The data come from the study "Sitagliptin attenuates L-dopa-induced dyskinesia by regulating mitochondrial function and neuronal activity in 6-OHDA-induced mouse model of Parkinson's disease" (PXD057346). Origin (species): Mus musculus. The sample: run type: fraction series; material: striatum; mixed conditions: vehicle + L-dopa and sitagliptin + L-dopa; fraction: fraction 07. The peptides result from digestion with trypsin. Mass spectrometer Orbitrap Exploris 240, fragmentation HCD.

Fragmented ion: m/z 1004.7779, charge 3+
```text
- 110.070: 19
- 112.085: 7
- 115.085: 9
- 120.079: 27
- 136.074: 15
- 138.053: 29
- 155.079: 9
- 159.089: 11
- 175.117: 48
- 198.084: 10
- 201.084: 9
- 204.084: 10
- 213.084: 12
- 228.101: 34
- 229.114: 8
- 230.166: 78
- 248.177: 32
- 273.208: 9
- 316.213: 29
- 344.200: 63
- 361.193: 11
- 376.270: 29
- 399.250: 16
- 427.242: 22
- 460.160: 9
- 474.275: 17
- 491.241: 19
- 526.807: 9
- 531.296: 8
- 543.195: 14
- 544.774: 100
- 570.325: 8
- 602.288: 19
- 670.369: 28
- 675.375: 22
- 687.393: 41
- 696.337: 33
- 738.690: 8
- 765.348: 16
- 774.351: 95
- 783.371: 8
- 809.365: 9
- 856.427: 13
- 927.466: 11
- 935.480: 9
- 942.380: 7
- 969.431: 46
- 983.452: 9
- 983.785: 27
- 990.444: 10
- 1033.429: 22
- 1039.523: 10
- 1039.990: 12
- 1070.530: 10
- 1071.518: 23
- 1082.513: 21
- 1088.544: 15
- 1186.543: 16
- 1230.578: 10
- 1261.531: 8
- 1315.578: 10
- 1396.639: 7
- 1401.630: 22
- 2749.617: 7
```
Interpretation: (+229.16)-NM(+15.99)PGDSADLFGDGSAEDGSAAN(+0.98)GRLWR
Reliability: 90%
Mods: a TMT 6/10/11-plex tag on the N-terminus, oxidation on M2 and deamidation on N22
Formula: C122[13C]4H191N36[15N]O47S
Calculated monoisotopic mass: 3011.3518 Da
Matched intensity: 70%
Bond coverage: 9 of 26
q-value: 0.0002
Order taken from the database: N1-M2, P3-D8, L9-D12, G13-E16, G18-N22, G23-R24
Matched peaks: 175.117 [y1], 361.193 [y2], 474.275 [y3], 687.393 [y5], 344.200 [y5++], 1088.544 [y10], 544.774 [y10++], 602.288 [y11++], 774.351 [y15++], 990.444 [y19++], 1261.531 [y25++], 491.241 [b2], 1033.429 [b8], 670.369 [y5-NH3], 856.427 [y7-NH3], 927.466 [y8-NH3], 1070.530 [y10-H2O], 1071.518 [y10-NH3], 1186.543 [y11-NH3], 1315.578 [y12-NH3], 765.348 [y15-H2O++], 427.242 [b2-CH4SO], 696.337 [b5-CH4SO], 783.371 [b6-CH4SO], 969.431 [b8-CH4SO], 1082.513 [b9-CH4SO], 1401.630 [b12-CH4SO], 316.213 [a1], 155.079 [int. PG], 201.084 [int. AE], 229.114 [int. DL], 543.195 [int. PGDSAD], 112.085 [imm R-NH3], 120.079 [imm F], 159.089 [imm W], 230.166 [tag ion]